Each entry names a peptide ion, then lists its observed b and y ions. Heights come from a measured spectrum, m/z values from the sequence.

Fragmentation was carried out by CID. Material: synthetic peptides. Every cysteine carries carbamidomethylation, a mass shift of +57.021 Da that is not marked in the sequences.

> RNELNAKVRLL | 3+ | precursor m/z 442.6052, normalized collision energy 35
245.186 / 0.02 "y2"
257.143 / 0.03 "b4^2+"
271.151 / 0.05 "b2"
314.164 / 0.12 "b5^2+"
350.247 / 0.20 "y6^2+"
400.194 / 0.51 "b3"
401.287 / 0.29 "y3"
407.269 / 0.17 "y7^2+"
413.730 / 0.07 "b7^2+"
463.264 / 0.03 "b8^2+"
463.811 / 0.37 "y8^2+"
500.355 / 1.00 "y4"
513.278 / 0.29 "b4"
528.332 / 0.02 "y9^2+"
541.315 / 0.10 "b9^2+"
585.354 / 0.05 "y10^2+"
597.857 / 0.08 "b10^2+"
627.321 / 0.30 "b5"
628.450 / 0.36 "y5"
698.358 / 0.30 "b6"
699.488 / 0.24 "y6"
813.531 / 0.05 "y7"

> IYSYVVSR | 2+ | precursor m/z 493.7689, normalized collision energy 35
175.119 / 0.02 "y1"
262.151 / 0.06 "y2"
277.155 / 0.38 "b2"
361.219 / 0.12 "y3"
364.187 / 0.08 "b3"
437.227 / 0.02 "y7^2+"
460.288 / 0.12 "y4"
527.250 / 0.02 "b4"
623.351 / 0.10 "y5"
626.318 / 0.05 "b5"
710.383 / 1.00 "y6"
725.387 / 0.03 "b6"
812.419 / 0.02 "b7"
873.446 / 0.05 "y7"

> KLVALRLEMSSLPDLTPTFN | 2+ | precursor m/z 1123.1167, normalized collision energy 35
478.230 / 0.32 "y4"
579.277 / 0.12 "y5"
671.400 / 0.01 "b12^2+"
681.477 / 0.04 "b6"
692.361 / 0.03 "y6"
777.440 / 0.02 "b14^2+"
794.561 / 0.03 "b7"
833.982 / 0.04 "b15^2+"
860.932 / 0.01 "y15^2+"
884.505 / 0.18 "b16^2+"
904.441 / 0.49 "y8"
923.604 / 0.13 "b8"
933.032 / 0.02 "b17^2+"
952.993 / 0.01 "y17^2+"
983.556 / 0.08 "b18^2+"
1017.525 / 0.07 "y9"
1054.644 / 0.13 "b9"
1057.090 / 0.36 "b19^2+"
1059.069 / 0.04 "y19^2+"
1104.557 / 0.11 "y10"
1141.676 / 0.06 "b10"
1191.589 / 0.05 "y11"
1228.708 / 0.08 "b11"
1322.630 / 0.03 "y12"
1341.792 / 1.00 "b12"
1438.845 / 0.03 "b13"
1451.672 / 0.01 "y13"
1553.872 / 0.16 "b14"
1564.756 / 0.01 "y14"
1666.956 / 0.26 "b15"
1720.857 / 0.02 "y15"
1768.004 / 0.44 "b16"
1904.979 / 0.01 "y17"

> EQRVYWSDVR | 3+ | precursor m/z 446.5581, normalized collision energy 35
137.597 / 0.01 "y2^2+"
175.119 / 0.02 "y1"
238.627 / 0.11 "y4^2+"
257.143 / 0.02 "b4^2+"
258.108 / 0.01 "b2"
274.187 / 0.48 "y2"
331.666 / 0.44 "y5^2+"
338.674 / 0.07 "b5^2+"
389.214 / 0.28 "y3"
413.198 / 0.13 "y6^2+"
414.210 / 0.04 "b3"
431.714 / 0.09 "b6^2+"
475.230 / 0.04 "b7^2+"
476.246 / 1.00 "y4"
513.278 / 0.02 "b4"
532.743 / 0.20 "b8^2+"
540.783 / 0.06 "y8^2+"
604.812 / 0.03 "y9^2+"
662.326 / 0.69 "y5"
676.341 / 0.04 "b5"
825.389 / 0.06 "y6"

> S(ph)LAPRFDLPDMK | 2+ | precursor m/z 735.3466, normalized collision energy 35
278.153 / 0.70 "y2"
352.127 / 0.05 "b3"
359.676 / 0.02 "y6^2+"
393.180 / 0.07 "y3"
433.210 / 0.02 "y7^2+"
434.192 / 0.01 "b7^2+"
490.233 / 0.26 "y4"
511.260 / 0.01 "y8^2+"
539.260 / 0.02 "b9^2+"
559.787 / 1.00 "y9^2+"
595.305 / 0.55 "y10^2+"
596.774 / 0.09 "b10^2+"
603.317 / 0.96 "y5"
605.281 / 0.12 "b5"
651.847 / 0.79 "y11^2+"
662.294 / 0.03 "b11^2+"
718.344 / 0.47 "y6"
752.349 / 0.05 "b6"
865.412 / 0.06 "y7"
867.376 / 0.43 "b7"
980.460 / 0.23 "b8"
1021.514 / 0.03 "y8"
1077.513 / 0.05 "b9"
1118.566 / 0.12 "y9"
1192.540 / 0.51 "b10"
1323.580 / 0.07 "b11"

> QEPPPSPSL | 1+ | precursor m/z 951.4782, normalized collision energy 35
500.271 / 0.02 "y5"
597.324 / 0.05 "y6"
636.299 / 0.02 "b6"
694.377 / 1.00 "y7"

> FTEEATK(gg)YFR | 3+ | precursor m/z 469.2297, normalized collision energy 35
175.119 / 0.09 "y1"
243.129 / 0.13 "y3^2+"
249.123 / 0.25 "b2"
322.187 / 0.42 "y2"
364.198 / 0.37 "y4^2+"
378.166 / 0.05 "b3"
414.722 / 0.41 "y5^2+"
450.240 / 1.00 "y6^2+"
461.219 / 0.10 "b7^2+"
485.251 / 0.76 "y3"
507.209 / 0.26 "b4"
514.762 / 0.10 "y7^2+"
542.751 / 0.06 "b8^2+"
578.246 / 0.12 "b5"
579.283 / 0.68 "y8^2+"
616.285 / 0.04 "b9^2+"
629.807 / 0.71 "y9^2+"
679.293 / 0.06 "b6"
727.389 / 0.11 "y4"
828.436 / 0.04 "y5"
899.473 / 0.04 "y6"
921.431 / 0.02 "b7"

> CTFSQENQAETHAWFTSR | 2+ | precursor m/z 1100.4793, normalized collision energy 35
363.199 / 0.09 "y3"
409.154 / 0.04 "b3"
496.186 / 0.02 "b4"
510.267 / 0.45 "y4"
624.245 / 0.06 "b5"
696.346 / 1.00 "y5"
717.291 / 0.03 "b12^2+"
724.339 / 0.05 "y12^2+"
752.810 / 0.02 "b13^2+"
753.287 / 0.07 "b6"
767.383 / 0.87 "y6"
788.861 / 0.01 "y13^2+"
852.890 / 0.12 "y14^2+"
867.330 / 0.05 "b7"
896.406 / 0.34 "y15^2+"
904.442 / 0.73 "y7"
919.384 / 0.03 "b15^2+"
969.940 / 0.41 "y16^2+"
995.389 / 0.09 "b8"
1005.490 / 0.99 "y8"
1013.423 / 0.03 "b17^2+"
1020.464 / 0.03 "y17^2+"
1066.426 / 0.11 "b9"
1134.533 / 0.63 "y9"
1195.468 / 0.09 "b10"
1205.570 / 0.71 "y10"
1296.516 / 0.02 "b11"
1333.628 / 0.29 "y11"
1433.575 / 0.31 "b12"
1447.671 / 0.68 "y12"
1504.612 / 0.69 "b13"
1576.714 / 0.40 "y13"
1690.691 / 0.43 "b14"
1704.772 / 0.05 "y14"
1791.804 / 0.09 "y15"
1837.760 / 0.18 "b15"
1938.873 / 0.06 "y16"

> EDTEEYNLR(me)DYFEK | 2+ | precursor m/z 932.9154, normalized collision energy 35
346.124 / 0.01 "b3"
423.224 / 0.07 "y3"
475.167 / 0.03 "b4"
586.287 / 0.44 "y4"
604.210 / 0.02 "b5"
631.314 / 0.04 "y9^2+"
695.836 / 0.13 "y10^2+"
701.314 / 0.06 "y5"
721.807 / 0.06 "b11^2+"
760.357 / 0.05 "y11^2+"
795.341 / 0.01 "b12^2+"
810.881 / 1.00 "y12^2+"
859.863 / 0.05 "b13^2+"
868.394 / 0.12 "y13^2+"
871.431 / 0.16 "y6"
881.316 / 0.05 "b7"
984.515 / 0.07 "y7"
994.400 / 0.04 "b8"
1098.558 / 0.13 "y8"
1164.517 / 0.09 "b9"
1261.621 / 0.21 "y9"
1279.544 / 0.40 "b10"
1390.664 / 0.03 "y10"
1442.607 / 0.08 "b11"
1589.675 / 0.18 "b12"
1718.718 / 0.12 "b13"

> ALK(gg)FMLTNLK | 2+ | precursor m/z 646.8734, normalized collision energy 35
260.197 / 0.03 "y2"
294.689 / 0.03 "y5^2+"
360.210 / 0.02 "y6^2+"
374.240 / 0.07 "y3"
409.733 / 0.04 "b6^2+"
427.266 / 0.56 "b3"
460.257 / 0.01 "b7^2+"
475.287 / 0.22 "y4"
517.279 / 0.02 "b8^2+"
554.813 / 1.00 "y8^2+"
573.821 / 0.01 "b9^2+"
574.335 / 0.18 "b4"
588.372 / 0.18 "y5"
611.355 / 0.12 "y9^2+"
705.375 / 0.10 "b5"
719.412 / 0.29 "y6"
818.459 / 0.15 "b6"
866.480 / 0.77 "y7"
919.507 / 0.06 "b7"
1033.550 / 0.03 "b8"
1108.618 / 0.08 "y8"
1146.634 / 0.09 "b9"

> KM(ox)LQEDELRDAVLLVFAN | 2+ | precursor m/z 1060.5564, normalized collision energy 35
351.166 / 0.01 "y3"
450.235 / 0.03 "y4"
563.319 / 0.03 "y5"
676.403 / 0.04 "y6"
722.859 / 0.05 "b12^2+"
761.350 / 0.05 "b6"
779.401 / 0.18 "b13^2+"
835.943 / 0.55 "b14^2+"
846.508 / 0.02 "y8"
885.477 / 1.00 "b15^2+"
890.392 / 0.02 "b7"
959.011 / 0.53 "b16^2+"
994.530 / 0.84 "b17^2+"
996.509 / 0.05 "y17^2+"
1003.477 / 0.04 "b8"
1117.636 / 0.01 "y10"
1159.578 / 0.02 "b9"
1230.720 / 0.02 "y11"
1274.604 / 0.08 "b10"
1345.642 / 0.03 "b11"
1359.763 / 0.05 "y12"
1444.710 / 0.17 "b12"
1474.790 / 0.02 "y13"
1557.794 / 0.11 "b13"
1603.833 / 0.01 "y14"
1670.878 / 0.08 "b14"
1769.947 / 0.03 "b15"
1844.975 / 0.01 "y16"